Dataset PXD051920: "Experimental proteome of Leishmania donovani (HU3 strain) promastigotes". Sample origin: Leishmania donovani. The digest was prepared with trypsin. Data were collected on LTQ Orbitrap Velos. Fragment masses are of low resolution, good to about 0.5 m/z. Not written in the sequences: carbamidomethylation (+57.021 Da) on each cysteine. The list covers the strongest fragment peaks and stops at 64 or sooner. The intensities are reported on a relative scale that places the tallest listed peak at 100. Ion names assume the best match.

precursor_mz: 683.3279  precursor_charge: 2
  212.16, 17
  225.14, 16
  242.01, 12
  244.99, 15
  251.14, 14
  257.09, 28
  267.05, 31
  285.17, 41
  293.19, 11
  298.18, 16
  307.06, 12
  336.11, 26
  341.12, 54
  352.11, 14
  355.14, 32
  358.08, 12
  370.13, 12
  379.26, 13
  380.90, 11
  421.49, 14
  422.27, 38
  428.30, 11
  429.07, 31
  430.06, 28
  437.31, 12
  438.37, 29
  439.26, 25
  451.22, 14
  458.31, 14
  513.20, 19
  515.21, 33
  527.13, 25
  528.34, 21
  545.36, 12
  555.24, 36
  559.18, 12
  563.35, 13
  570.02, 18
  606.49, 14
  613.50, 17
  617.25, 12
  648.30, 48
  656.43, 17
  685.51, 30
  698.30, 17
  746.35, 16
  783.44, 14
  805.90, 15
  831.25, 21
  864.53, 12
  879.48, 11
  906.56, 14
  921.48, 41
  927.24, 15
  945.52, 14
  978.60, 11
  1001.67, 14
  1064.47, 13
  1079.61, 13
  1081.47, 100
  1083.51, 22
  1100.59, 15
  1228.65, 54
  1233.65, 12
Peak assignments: a2 (257.09), b2-H2O (267.05), b2 (285.17), y4 (422.27), b7 (831.25), y8 (864.53), y9 (921.48), y10-NH3 (1064.47), y10 (1081.47), y11 (1228.65)
Peptide: HFCGNNTIGFAK (0.99)
Molecular formula: C60H88N18O17S | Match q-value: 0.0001